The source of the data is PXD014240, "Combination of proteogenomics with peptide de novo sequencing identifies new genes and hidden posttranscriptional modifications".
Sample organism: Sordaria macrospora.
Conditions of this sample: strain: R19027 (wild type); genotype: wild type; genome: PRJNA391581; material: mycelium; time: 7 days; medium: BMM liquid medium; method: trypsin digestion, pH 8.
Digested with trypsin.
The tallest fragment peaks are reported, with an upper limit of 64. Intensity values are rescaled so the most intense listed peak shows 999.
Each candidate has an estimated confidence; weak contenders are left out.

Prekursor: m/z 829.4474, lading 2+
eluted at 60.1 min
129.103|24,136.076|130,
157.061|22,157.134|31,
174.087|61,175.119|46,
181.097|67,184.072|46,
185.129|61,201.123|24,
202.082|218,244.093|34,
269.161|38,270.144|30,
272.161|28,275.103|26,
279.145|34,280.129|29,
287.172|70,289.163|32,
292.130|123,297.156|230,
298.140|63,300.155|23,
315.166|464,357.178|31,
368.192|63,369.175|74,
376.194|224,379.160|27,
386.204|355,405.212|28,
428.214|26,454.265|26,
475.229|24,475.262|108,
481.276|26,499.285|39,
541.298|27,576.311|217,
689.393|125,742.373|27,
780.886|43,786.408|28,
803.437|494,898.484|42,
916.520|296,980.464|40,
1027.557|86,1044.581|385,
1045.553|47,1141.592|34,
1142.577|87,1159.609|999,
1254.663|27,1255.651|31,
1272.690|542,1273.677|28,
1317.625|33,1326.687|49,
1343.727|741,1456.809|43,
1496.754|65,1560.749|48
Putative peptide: NSIAIDQINLTVSNR 99%
Modifications: none
Elemental formula: C69H120N22O25
Theoretical neutral mass: 1656.8795 Da
Bonds covered: 13 of 14
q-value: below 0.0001
Order not fixed by the main ion series: N1-S2
Fragment annotation:
y1 175.12
y2 289.16
y3 376.19
y4 475.26
y5 576.31
y6 689.39
y7 803.44
y8 916.52
y9 1044.58
y10 1159.61
y11 1272.69
y12 1343.73
y13 1456.81
b2 202.08
b3 315.17
b4 386.20
b5 499.29
b7 742.37
y7-NH3 786.41
y9-NH3 1027.56
y10-H2O 1141.59
y10-NH3 1142.58
b2-H2O 184.07
b3-H2O 297.16
b3-NH3 298.14
b4-H2O 368.19
b4-NH3 369.18
b5-H2O 481.28
a2 174.09
a3 287.17
int(IA-CO) 157.13
int(IA) 185.13
int(SI) 201.12
int(DQ) 244.09
int(SIA) 272.16
int(AID) 300.16
int(IDQ) 357.18
int(AIDQ) 428.21